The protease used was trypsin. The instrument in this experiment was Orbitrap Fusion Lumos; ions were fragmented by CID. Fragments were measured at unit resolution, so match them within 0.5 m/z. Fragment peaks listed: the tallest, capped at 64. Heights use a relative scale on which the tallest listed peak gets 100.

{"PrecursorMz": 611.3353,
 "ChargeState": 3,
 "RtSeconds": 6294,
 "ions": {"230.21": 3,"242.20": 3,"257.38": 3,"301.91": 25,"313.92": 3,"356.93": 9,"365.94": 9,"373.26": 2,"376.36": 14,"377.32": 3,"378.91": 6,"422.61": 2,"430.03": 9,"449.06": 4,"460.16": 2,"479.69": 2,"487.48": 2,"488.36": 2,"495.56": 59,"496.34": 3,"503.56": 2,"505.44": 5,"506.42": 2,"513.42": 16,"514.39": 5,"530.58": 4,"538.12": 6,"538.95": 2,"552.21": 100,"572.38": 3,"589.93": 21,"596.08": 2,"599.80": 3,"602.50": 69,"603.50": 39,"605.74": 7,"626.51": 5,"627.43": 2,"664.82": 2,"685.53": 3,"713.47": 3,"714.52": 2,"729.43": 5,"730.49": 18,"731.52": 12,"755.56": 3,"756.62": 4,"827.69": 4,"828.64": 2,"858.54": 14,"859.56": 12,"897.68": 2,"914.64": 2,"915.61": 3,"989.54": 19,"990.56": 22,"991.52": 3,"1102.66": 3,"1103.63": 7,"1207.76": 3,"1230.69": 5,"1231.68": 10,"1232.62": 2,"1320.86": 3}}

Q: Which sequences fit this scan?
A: [TMT6plex]-EEELQMIQPEK[TMT6plex] (99%)

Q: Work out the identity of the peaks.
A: 376.36 y1+ +K[TMT6plex]; 505.44 y2+ +E; 602.50 y3+ +P; 301.91 y3++; 858.54 b5+; 430.03 b5++; 989.54 b6+ +M; 495.56 b6++; 1230.69 b8+ +IQ; 487.48 y2-H2O+; 356.93 y4-H2O++ or b4-H2O++; 365.94 y4++ or b4++; 552.21 y7++ or b7++; 730.49 y4+ or b4+; 377.32 y1+ isotope; 506.42 y2+ isotope